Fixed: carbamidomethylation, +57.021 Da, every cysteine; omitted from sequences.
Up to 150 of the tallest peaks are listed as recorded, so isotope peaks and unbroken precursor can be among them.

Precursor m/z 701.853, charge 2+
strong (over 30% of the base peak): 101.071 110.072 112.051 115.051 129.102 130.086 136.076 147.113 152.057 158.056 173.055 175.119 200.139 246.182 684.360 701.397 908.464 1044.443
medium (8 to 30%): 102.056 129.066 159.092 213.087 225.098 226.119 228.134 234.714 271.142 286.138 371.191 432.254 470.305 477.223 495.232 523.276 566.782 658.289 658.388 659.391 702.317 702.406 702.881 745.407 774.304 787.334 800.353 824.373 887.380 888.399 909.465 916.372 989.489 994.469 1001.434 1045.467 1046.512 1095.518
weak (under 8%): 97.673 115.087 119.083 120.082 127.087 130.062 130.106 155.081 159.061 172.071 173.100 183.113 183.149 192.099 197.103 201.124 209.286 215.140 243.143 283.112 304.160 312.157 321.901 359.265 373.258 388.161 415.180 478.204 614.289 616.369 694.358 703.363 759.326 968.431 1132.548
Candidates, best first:
1. [+43.0058]-NISHYEEQLVK: 0.99
Modified residues: carbamylation on the N-terminus; Elemental formula: C61H95N17O21; Calculated monoisotopic mass: 1401.6888 Da; Matched intensity: 54%; Order taken from the database: none
Ion assignments: Imm-H = 110.07; y1 = 147.11; b1 = 158.06; y1-H2O = 129.10; y1-NH3 = 130.09; y2 = 246.18; b8 = 1044.44; Imm-Q = 101.07; Imm-Y = 136.08; y7 = 908.46; y7 isotope = 909.47; internal-SH = 225.10; b7 = 916.37; b6 = 787.33; Imm-E = 102.06; b2 = 271.14; b5 = 658.29; y6 = 745.41; y8++ = 523.28; b4-H2O = 477.22; b4 = 495.23; y9++ = 566.78; internal-EQL = 371.19; y4-NH3 = 470.31; y9 = 1132.55; internal-SHY = 388.16; internal-IS-H2O = 183.11; y3 = 359.27; internal-IS = 201.12; internal-SH-CO = 197.10; y5 = 616.37; b4-NH3 = 478.20; y1-H2O isotope = 130.11; b1 isotope = 159.06; a2 = 243.14; a1 = 130.06

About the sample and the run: The analysed material came from Homo sapiens. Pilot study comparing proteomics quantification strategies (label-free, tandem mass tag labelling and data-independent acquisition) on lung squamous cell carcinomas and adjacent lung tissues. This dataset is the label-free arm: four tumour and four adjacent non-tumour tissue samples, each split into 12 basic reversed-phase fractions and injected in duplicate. The protein sample was treated with trypsin for digestion. The fragmentation method was HCD.